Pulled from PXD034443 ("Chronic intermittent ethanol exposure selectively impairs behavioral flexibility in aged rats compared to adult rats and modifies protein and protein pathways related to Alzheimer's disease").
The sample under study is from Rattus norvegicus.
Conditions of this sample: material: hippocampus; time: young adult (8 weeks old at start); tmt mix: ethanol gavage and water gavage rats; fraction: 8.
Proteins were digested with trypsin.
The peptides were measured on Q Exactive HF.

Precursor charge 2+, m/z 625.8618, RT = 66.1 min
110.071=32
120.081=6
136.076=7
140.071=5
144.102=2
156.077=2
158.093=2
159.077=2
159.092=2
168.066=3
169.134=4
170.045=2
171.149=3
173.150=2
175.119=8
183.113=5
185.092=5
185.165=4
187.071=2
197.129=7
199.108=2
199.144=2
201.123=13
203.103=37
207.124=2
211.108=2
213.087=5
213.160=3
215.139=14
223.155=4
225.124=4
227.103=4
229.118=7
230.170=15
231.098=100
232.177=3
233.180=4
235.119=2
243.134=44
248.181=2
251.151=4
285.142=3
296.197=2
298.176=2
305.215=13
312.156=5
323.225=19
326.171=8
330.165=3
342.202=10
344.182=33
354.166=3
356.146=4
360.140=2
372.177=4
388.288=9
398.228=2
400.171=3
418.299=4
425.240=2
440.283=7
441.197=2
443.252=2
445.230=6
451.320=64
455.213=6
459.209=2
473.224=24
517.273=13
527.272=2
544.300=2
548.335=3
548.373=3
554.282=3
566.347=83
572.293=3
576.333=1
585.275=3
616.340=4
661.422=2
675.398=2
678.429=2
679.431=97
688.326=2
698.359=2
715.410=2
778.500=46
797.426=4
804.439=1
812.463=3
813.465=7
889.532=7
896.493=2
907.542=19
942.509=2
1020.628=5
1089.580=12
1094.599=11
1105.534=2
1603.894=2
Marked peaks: y1 +K[TMTpro] at 451.320, y2 +D at 566.347, y3 +L at 679.431, y4 +V at 778.500, y5 +E at 907.542, y6 +L at 1020.628, b2 +TE at 231.098, b3 +L at 344.182, b4 +E at 473.224, b5 +V at 572.293, y2-H2O at 548.335, y3-H2O at 661.422, y5-H2O at 889.532, b2-H2O at 213.087, b3-H2O at 326.171, b4-H2O at 455.213, b5-H2O at 554.282, a2 at 203.103, a4 at 445.230, a5 at 544.300, internal VL-CO at 185.165, internal EV-CO at 201.123, internal EV-H2O at 211.108, internal VL at 213.160, internal EL-CO at 215.139, internal EL-H2O at 225.124, internal EV at 229.118, internal EL at 243.134, internal LEV at 342.202, internal ELE-H2O at 354.166, internal ELE at 372.177, intact tag at 305.215
Matches:
* TELEVLDK[TMTpro] - 99%
Formula: C49[13C]7H96N10[15N]2O19 | Mass error: +0.0 ppm | Backbone bonds with an ion: 6 of 7 | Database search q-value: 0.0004 | Measured neutral mass: 1249.709 Da